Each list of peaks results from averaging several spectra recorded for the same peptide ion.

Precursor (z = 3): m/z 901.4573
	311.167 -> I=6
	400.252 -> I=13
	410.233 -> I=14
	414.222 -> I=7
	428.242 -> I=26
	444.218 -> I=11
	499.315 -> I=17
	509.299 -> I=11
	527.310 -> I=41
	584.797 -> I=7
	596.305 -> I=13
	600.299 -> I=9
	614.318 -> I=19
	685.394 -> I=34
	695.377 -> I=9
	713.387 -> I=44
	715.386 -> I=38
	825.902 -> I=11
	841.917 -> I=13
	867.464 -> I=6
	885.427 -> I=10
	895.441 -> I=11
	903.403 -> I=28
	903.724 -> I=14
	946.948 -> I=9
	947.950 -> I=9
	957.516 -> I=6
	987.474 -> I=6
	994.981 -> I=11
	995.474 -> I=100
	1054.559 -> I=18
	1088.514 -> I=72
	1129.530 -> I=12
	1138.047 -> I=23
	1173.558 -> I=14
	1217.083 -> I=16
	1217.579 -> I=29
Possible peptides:
- LGVSAVWPGWGHASENPELPDALTAK | 90%
Modified residues: none; Elemental formula: C123H184N32O37; Theoretical neutral mass: 2701.3500 Da; Bonds covered: 11 of 25; Residues whose order the peaks leave open: L1-V3, W10-E15, E18-L19, P20-K26
Matched peaks:
	311.167 -> I=6 [unassigned]
	400.252 -> I=13 [a5]
	410.233 -> I=14 [b5-H2O]
	414.222 -> I=7 [unassigned]
	428.242 -> I=26 [b5]
	444.218 -> I=11 [internal SAVW]
	499.315 -> I=17 [a6]
	509.299 -> I=11 [b6-H2O]
	527.310 -> I=41 [b6]
	584.797 -> I=7 [y11²⁺]
	596.305 -> I=13 [unassigned]
	600.299 -> I=9 [unassigned]
	614.318 -> I=19 [unassigned]
	685.394 -> I=34 [a7]
	695.377 -> I=9 [b7-H2O]
	713.387 -> I=44 [b7]
	715.386 -> I=38 [y7]
	825.902 -> I=11 [unassigned]
	841.917 -> I=13 [unassigned]
	867.464 -> I=6 [b9]
	885.427 -> I=10 [unassigned]
	895.441 -> I=11 [prec-H2O³⁺]
	903.403 -> I=28 [unassigned]
	903.724 -> I=14 [unassigned]
	946.948 -> I=9 [y18²⁺]
	947.950 -> I=9 [unassigned]
	957.516 -> I=6 [y9]
	987.474 -> I=6 [unassigned]
	994.981 -> I=11 [unassigned]
	995.474 -> I=100 [y19²⁺]
	1054.559 -> I=18 [y10]
	1088.514 -> I=72 [y20²⁺]
	1129.530 -> I=12 [y21-NH3²⁺]
	1138.047 -> I=23 [y21²⁺]
	1173.558 -> I=14 [y22²⁺]
	1217.083 -> I=16 [y23²⁺]
	1217.579 -> I=29 [y23²⁺ M+1]

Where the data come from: Sample origin: Zea mays. Dissociation method: CID.